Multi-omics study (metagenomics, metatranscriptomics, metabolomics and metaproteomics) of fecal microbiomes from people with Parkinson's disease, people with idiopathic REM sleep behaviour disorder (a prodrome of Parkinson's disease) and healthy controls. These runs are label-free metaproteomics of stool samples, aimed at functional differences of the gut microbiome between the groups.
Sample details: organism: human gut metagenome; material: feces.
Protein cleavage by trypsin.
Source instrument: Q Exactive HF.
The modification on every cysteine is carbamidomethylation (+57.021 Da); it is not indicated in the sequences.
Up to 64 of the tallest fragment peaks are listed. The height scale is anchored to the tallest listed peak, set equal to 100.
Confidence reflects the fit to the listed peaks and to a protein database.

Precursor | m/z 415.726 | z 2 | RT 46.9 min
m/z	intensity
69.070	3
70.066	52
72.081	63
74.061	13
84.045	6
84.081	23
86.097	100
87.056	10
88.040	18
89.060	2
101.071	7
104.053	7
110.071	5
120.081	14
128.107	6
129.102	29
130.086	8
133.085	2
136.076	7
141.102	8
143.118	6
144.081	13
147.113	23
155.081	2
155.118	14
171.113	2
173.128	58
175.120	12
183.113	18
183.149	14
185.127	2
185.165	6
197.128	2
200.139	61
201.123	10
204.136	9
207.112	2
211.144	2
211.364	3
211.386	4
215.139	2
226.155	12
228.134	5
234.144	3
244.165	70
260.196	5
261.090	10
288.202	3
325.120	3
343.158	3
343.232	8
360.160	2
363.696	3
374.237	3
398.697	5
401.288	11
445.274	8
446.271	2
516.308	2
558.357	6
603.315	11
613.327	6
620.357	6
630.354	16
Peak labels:
147.113: y1
244.165: y2
343.232: y3
603.315: y5
228.134: b2
129.102: y1-H2O
130.086: y1-NH3
226.155: y2-H2O
87.056: a1
200.139: a2
197.128: int(VP)
261.090: int(ME)
360.160: int(MEV)
70.066: immonium P
72.081: immonium V
84.045: immonium E-H2O
84.081: immonium K-NH3
86.097: immonium L/I
104.053: immonium M
First choice: NIMEVPK
Confidence: 70%
Precursor neutral mass: 829.437 Da